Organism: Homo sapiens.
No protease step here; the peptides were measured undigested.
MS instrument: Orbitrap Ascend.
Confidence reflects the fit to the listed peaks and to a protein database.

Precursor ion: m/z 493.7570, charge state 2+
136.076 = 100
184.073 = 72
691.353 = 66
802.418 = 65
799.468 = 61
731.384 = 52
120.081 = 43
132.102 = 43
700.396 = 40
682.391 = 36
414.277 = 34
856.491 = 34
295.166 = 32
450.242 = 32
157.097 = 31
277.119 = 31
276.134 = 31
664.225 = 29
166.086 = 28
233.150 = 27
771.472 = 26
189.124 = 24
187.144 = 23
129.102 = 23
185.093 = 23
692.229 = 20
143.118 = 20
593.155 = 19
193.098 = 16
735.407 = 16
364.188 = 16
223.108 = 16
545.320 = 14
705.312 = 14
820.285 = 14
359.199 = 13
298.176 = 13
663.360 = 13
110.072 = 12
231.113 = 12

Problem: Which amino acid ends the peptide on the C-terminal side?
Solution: Leucine or isoleucine (L/I)

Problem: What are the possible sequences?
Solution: SPAGEWRAL
Confidence: very high

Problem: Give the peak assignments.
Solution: 132.102 y1; 157.097 a2; 185.093 b2; 450.242 y8(2+); 545.320 y4; 731.384 y6; 802.418 y7

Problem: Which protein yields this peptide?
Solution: Metal transporter CNNM3 (CNNM3, Q8NE01), residues 92 to 100.